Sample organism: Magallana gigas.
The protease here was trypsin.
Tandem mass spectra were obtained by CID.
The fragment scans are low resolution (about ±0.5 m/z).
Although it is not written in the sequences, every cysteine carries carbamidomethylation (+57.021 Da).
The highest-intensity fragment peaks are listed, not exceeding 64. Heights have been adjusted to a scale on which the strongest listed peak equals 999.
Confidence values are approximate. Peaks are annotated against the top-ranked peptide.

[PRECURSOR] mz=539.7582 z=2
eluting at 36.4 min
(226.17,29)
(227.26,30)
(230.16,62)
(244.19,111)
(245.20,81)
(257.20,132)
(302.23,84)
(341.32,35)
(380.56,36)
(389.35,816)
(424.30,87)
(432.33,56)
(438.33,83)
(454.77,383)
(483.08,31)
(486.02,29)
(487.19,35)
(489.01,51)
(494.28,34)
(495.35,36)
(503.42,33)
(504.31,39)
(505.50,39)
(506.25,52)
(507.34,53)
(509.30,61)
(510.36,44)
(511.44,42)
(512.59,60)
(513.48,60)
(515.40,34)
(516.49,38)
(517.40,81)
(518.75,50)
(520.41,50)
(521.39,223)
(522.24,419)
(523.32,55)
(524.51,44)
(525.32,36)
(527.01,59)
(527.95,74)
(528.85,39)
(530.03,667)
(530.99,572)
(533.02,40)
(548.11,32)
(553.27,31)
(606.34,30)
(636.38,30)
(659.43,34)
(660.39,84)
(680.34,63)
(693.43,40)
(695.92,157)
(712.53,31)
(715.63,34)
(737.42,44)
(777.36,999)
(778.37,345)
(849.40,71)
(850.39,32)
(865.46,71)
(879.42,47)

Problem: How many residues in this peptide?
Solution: 11 residues long.

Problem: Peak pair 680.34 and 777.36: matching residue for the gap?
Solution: It works out to 97.02, which fits proline (P) (residue mass 97.05).

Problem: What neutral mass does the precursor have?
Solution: First m/z − 1.00728, then × 2: 1077.502 Da.

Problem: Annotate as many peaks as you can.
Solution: 230.16: y2 +PN; 438.33: y4 +AH; 509.30: y5 +A; 680.34: y7 +GN; 777.36: y8 +P; 389.35: y8^2+; 454.77: y9^2+ +M; 302.23: b3 +IGM; 712.53: b8; 849.40: b9 +H; 606.34: y6-NH3; 553.27: b6-NH3; 778.37: y8 isotope; 850.39: b9 isotope

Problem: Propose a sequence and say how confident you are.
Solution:
  IGMPGNAAHPN (confidence 99%)